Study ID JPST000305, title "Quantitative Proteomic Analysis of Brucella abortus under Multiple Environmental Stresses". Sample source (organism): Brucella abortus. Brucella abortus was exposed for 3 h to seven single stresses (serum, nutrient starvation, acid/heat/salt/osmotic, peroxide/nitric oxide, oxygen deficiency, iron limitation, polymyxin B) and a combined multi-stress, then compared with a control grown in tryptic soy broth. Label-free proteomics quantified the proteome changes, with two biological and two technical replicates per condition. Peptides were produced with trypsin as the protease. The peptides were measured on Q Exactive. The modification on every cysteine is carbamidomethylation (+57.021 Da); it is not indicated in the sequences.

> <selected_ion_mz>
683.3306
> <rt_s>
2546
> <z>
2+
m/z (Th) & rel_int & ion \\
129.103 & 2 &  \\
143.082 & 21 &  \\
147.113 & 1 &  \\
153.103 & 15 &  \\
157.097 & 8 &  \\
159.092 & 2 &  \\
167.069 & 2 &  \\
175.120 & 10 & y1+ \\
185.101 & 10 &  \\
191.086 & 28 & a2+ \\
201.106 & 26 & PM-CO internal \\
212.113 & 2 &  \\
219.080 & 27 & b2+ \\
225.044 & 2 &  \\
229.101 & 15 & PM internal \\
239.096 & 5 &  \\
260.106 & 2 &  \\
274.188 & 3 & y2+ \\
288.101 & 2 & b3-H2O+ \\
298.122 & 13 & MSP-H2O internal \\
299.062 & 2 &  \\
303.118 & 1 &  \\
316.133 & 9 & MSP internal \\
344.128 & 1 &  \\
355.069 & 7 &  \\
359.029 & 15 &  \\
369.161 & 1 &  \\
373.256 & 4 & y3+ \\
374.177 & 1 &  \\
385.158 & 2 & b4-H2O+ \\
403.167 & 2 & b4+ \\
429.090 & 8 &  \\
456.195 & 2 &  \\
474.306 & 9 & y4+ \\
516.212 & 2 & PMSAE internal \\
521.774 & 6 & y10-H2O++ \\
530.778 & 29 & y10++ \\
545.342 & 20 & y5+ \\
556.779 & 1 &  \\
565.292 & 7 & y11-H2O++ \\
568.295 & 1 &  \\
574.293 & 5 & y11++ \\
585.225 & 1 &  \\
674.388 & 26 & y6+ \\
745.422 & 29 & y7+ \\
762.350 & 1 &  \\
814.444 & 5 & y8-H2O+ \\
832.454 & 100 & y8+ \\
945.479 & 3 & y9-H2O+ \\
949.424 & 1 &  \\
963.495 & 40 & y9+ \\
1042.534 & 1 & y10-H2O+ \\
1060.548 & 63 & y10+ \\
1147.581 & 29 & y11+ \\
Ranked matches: {"SMSPMSAEATVVR": "99%"}
Mods: none | Bonds covered: 11 of 12 | Species: Brucella abortus | Measured neutral mass: 1364.647 Da | Order not fixed by the main ion series: S1-M2